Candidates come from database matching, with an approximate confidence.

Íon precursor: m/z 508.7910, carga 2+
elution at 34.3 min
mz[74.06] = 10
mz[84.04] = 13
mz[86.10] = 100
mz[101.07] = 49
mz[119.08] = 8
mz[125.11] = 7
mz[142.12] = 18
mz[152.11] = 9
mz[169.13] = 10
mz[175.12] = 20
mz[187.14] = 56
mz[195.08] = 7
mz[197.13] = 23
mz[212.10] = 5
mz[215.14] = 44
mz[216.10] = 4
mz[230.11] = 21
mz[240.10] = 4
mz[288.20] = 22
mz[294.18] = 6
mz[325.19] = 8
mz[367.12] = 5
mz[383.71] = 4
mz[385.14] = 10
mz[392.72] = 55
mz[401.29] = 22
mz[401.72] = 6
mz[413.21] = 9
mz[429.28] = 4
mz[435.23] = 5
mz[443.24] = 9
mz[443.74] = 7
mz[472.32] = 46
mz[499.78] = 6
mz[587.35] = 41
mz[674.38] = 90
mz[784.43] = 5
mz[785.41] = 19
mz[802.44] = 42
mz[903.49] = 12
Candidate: LTQSN(+0.98)AILR 99%
PTMs: deamidation on N5
Intensity explained: 88%
Cleavages seen: 8 of 8
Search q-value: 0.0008
Neutral mass: 1015.567 Da
Residues the ladder does not order: none
Peaks accounted for: 175.12 -> y1+ | 288.20 -> y2+ | 401.29 -> y3+ | 472.32 -> y4+ | 587.35 -> y5+ | 294.18 -> y5++ | 674.38 -> y6+ | 802.44 -> y7+ | 401.72 -> y7++ | 903.49 -> y8+ | 215.14 -> b2+ | 784.43 -> y7-H2O+ | 785.41 -> y7-NH3+ | 392.72 -> y7-H2O++ | 443.24 -> y8-H2O++ | 443.74 -> y8-NH3++ | 197.13 -> b2-H2O+ | 325.19 -> b3-H2O+ | 187.14 -> a2+ | 499.78 -> p-H2O++ | 212.10 -> internal-TQ-H2O | 216.10 -> internal-QS | 230.11 -> internal-TQ | 74.06 -> immonium T | 84.04 -> immonium Q-NH3 | 86.10 -> immonium L/I | 101.07 -> immonium Q

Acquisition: The sample was obtained from Bos taurus. The sample: strain: German Holstein; material: kidney cortex and medulla; medium: total mixed ration, 15% crude protein. enzyme=trypsin. Measurements were performed with Q Exactive HF as the instrument.